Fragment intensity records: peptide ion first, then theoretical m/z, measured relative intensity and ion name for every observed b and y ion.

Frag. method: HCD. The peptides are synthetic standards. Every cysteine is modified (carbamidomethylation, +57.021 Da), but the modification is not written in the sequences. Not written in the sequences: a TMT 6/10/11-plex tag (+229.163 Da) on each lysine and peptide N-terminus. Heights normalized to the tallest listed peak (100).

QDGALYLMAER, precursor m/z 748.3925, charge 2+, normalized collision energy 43
mz:175.12 int:100 = y1
mz:714.40 int:72 = b5
mz:601.31 int:67 = b4
mz:473.26 int:43 = b2
mz:877.46 int:43 = b6
mz:1023.53 int:38 = y9
mz:358.23 int:29 = b1
mz:530.28 int:20 = b3
mz:375.20 int:14 = y3
mz:506.24 int:12 = y4
mz:990.55 int:10 = b7
mz:619.32 int:9 = y5
mz:304.16 int:8 = y2
mz:1138.56 int:8 = y10
mz:782.39 int:7 = y6
mz:895.47 int:4 = y7
mz:966.51 int:3 = y8

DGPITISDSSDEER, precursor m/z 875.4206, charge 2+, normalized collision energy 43
mz:345.20 int:100 = b1
mz:175.12 int:96 = y1
mz:433.20 int:84 = y3
mz:722.30 int:82 = y6
mz:304.16 int:79 = y2
mz:402.22 int:51 = b2
mz:713.40 int:48 = b5
mz:612.36 int:40 = b4
mz:499.27 int:27 = b3
mz:1405.64 int:25 = y13
mz:1028.55 int:15 = b8
mz:826.49 int:14 = b6
mz:1138.49 int:10 = y10
mz:924.35 int:9 = y8
mz:548.23 int:6 = y4
mz:635.26 int:6 = y5
mz:837.32 int:6 = y7
mz:1037.44 int:6 = y9

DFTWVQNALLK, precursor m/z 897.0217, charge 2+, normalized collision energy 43
mz:345.20 int:100 = b1
mz:593.31 int:91 = b3
mz:376.28 int:85 = y1
mz:779.39 int:53 = b4
mz:492.27 int:51 = b2
mz:489.36 int:47 = y2
mz:878.46 int:29 = b5
mz:602.44 int:21 = y3
mz:1006.52 int:14 = b6
mz:673.48 int:13 = y4
mz:787.52 int:12 = y5
mz:915.58 int:12 = y6
mz:1120.56 int:11 = b7
mz:1191.60 int:9 = b8
mz:1014.65 int:7 = y7
mz:1304.68 int:4 = b9
mz:1200.73 int:3 = y8

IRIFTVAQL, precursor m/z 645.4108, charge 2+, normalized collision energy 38
mz:579.86 int:100 = b8++
mz:515.83 int:99 = b7++
mz:480.32 int:59 = b6++
mz:1030.66 int:52 = b7
mz:430.78 int:35 = b5++
mz:959.62 int:29 = b6
mz:860.56 int:20 = b5
mz:260.16 int:15 = y2
mz:132.10 int:12 = y1
mz:499.36 int:8 = b2
mz:1158.72 int:7 = b8
mz:331.20 int:5 = y3
mz:343.25 int:5 = b1
mz:380.26 int:5 = b4++
mz:759.51 int:4 = b4
mz:947.57 int:4 = y8
mz:612.44 int:2 = b3

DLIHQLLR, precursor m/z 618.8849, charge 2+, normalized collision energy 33
mz:418.75 int:100 = b5++
mz:175.12 int:91 = y1
mz:475.29 int:60 = b6++
mz:892.57 int:60 = y7
mz:345.20 int:57 = b1
mz:571.37 int:55 = b3
mz:708.42 int:37 = b4
mz:458.28 int:33 = b2
mz:666.40 int:33 = y5
mz:1062.65 int:33 = b7
mz:949.57 int:32 = b6
mz:836.48 int:27 = b5
mz:779.49 int:26 = y6
mz:531.83 int:21 = b7++
mz:354.72 int:18 = b4++
mz:529.35 int:14 = y4

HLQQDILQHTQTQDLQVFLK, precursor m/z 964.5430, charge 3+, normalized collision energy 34
mz:964.54 int:100 = b6
mz:636.43 int:74 = y3
mz:376.28 int:62 = y1
mz:426.23 int:48 = b5++
mz:851.46 int:46 = b5
mz:1205.68 int:46 = b8
mz:735.50 int:45 = y4
mz:489.36 int:38 = y2
mz:1077.63 int:32 = b7
mz:863.56 int:29 = y5
mz:367.23 int:28 = b1
mz:976.64 int:26 = y6
mz:482.77 int:26 = b6++
mz:722.40 int:21 = b10++
mz:671.88 int:20 = b9++
mz:786.43 int:20 = b11++
mz:1091.67 int:19 = y7
mz:480.31 int:18 = b2
mz:1320.77 int:16 = y9
mz:843.97 int:15 = y12++
mz:608.37 int:14 = b3
mz:1219.72 int:12 = y8
mz:1079.07 int:11 = b16++
mz:539.32 int:10 = b7++
mz:603.35 int:10 = b8++
mz:1015.04 int:10 = b15++
mz:836.95 int:8 = b12++
mz:1448.83 int:7 = y10
mz:1549.88 int:7 = y11
mz:900.98 int:7 = b13++
mz:1128.60 int:7 = b17++
mz:1342.74 int:7 = b9
mz:368.72 int:2 = b4++
mz:1021.09 int:2 = y15++

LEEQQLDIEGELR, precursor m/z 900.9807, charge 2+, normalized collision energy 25
mz:716.39 int:100 = y6
mz:288.20 int:85 = y2
mz:474.27 int:62 = y4
mz:1085.57 int:54 = b7
mz:175.12 int:46 = y1
mz:343.25 int:46 = b1
mz:472.30 int:38 = b2
mz:601.34 int:31 = b3
mz:857.46 int:23 = b5
mz:729.40 int:15 = b4
mz:831.42 int:15 = y7
mz:970.54 int:15 = b6
mz:1327.69 int:15 = b9
mz:1329.66 int:15 = y11
mz:603.31 int:8 = y5
mz:944.50 int:8 = y8
mz:1200.62 int:8 = y10

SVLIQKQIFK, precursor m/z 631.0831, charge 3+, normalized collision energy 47
mz:529.35 int:100 = b3
mz:416.27 int:95 = b2
mz:317.20 int:83 = b1
mz:376.28 int:80 = y1
mz:523.34 int:54 = y2
mz:642.44 int:44 = b4
mz:636.43 int:21 = y3
mz:770.50 int:20 = b5
mz:564.38 int:18 = b6++
mz:764.49 int:18 = y4
mz:628.41 int:14 = b7++

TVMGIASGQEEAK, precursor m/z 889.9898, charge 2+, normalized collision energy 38
mz:890.48 int:100 = y6
mz:331.22 int:54 = b1
mz:430.29 int:48 = b2
mz:618.35 int:47 = b4
mz:376.28 int:41 = y1
mz:447.31 int:33 = y2
mz:561.33 int:31 = b3
mz:731.43 int:31 = b5
mz:1048.55 int:23 = y8
mz:977.51 int:21 = y7
mz:889.50 int:20 = b7
mz:802.47 int:19 = b6
mz:576.36 int:18 = y3
mz:705.40 int:13 = y4
mz:1218.65 int:11 = y10
mz:1349.69 int:9 = y11
mz:1332.67 int:7 = b11
mz:1074.58 int:6 = b9
mz:1203.62 int:6 = b10
mz:833.46 int:5 = y5
mz:1448.76 int:4 = y12
mz:946.52 int:3 = b8
mz:1161.63 int:3 = y9
mz:1403.70 int:2 = b12

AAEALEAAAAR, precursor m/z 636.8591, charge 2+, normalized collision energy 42
mz:175.12 int:100 = y1
mz:572.32 int:93 = b4
mz:685.41 int:59 = b5
mz:459.27 int:55 = y5
mz:814.45 int:55 = b6
mz:501.29 int:51 = b3
mz:301.21 int:46 = b1
mz:772.43 int:27 = y8
mz:372.24 int:26 = b2
mz:885.49 int:25 = b7
mz:972.51 int:20 = y10
mz:956.53 int:14 = b8
mz:246.16 int:12 = y2
mz:388.23 int:11 = y4
mz:701.39 int:11 = y7
mz:588.31 int:10 = y6
mz:901.47 int:10 = y9
mz:317.19 int:9 = y3
mz:1027.56 int:4 = b9

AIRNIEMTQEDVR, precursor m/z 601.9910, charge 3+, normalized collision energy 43
mz:274.19 int:100 = y2
mz:175.12 int:42 = y1
mz:463.78 int:15 = b6++
mz:301.21 int:10 = b1
mz:414.29 int:8 = b2
mz:747.36 int:8 = y6
mz:285.70 int:7 = b3++
mz:529.30 int:7 = b7++
mz:342.72 int:5 = b4++
mz:765.89 int:5 = b11++
mz:579.83 int:4 = b8++
mz:643.86 int:4 = b9++
mz:878.40 int:4 = y7
mz:389.21 int:3 = y3
mz:708.38 int:3 = b10++
mz:926.56 int:3 = b6
mz:399.26 int:2 = b5++
mz:518.26 int:2 = y4
mz:646.32 int:2 = y5
mz:1007.45 int:2 = y8
mz:1120.53 int:1 = y9
mz:1158.65 int:1 = b8
mz:1234.57 int:1 = y10

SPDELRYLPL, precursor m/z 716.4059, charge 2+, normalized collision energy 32
mz:229.15 int:100 = y2
mz:317.20 int:99 = b1
mz:602.33 int:95 = b8++
mz:529.28 int:78 = b3
mz:658.32 int:64 = b4
mz:464.26 int:56 = b6++
mz:1115.61 int:52 = y9
mz:774.49 int:50 = y6
mz:903.53 int:44 = y7
mz:545.79 int:33 = b7++
mz:650.86 int:19 = b9++
mz:1203.66 int:16 = b8
mz:771.41 int:7 = b5
mz:342.24 int:6 = y3
mz:661.40 int:6 = y5
mz:927.51 int:2 = b6
mz:1018.56 int:2 = y8
mz:558.31 int:1 = y9++

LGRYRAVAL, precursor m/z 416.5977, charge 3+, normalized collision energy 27
mz:132.10 int:100 = y1
mz:203.14 int:60 = y2
mz:278.69 int:60 = b3++
mz:558.85 int:40 = b8++
mz:692.41 int:20 = y6